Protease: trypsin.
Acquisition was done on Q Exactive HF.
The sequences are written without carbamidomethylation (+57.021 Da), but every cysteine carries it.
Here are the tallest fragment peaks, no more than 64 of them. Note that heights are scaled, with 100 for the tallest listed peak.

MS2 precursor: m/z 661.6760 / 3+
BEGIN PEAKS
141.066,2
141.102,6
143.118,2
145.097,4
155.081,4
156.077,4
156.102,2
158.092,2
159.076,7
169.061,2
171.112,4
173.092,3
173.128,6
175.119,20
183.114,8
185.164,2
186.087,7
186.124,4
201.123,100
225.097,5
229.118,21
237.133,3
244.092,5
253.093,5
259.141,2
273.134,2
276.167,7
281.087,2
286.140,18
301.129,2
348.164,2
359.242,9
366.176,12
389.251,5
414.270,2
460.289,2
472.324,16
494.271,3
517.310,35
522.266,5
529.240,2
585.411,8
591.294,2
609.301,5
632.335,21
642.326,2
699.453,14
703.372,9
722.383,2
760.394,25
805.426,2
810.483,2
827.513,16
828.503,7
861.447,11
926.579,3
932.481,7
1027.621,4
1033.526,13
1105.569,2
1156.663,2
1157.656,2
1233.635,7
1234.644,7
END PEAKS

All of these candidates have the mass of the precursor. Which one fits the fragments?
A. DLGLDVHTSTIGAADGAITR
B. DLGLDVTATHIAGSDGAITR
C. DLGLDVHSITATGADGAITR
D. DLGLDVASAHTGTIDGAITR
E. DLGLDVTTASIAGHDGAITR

DLGLDVHSITATGADGAITR, candidate C.

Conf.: very strong
Interpreted peaks:
175.12,y1
276.17,y2
389.25,y3
460.29,y4
517.31,y5
632.34,y6
703.37,y7
760.39,y8
861.45,y9
932.48,y10
1033.53,y11
1233.64,y13
229.12,b2
286.14,b3
158.09,y1-NH3
259.14,y2-NH3
186.12,y3-H2O++
201.12,a2
141.07,internal-TG-H2O
143.12,internal-LG-CO
145.10,internal-TA-CO
155.08,internal-TA-H2O
159.08,internal-TG
171.11,internal-LG
173.09,internal-TA
225.10,internal-HS
237.13,internal-VH
244.09,internal-GAD
1234.64,y13 M+1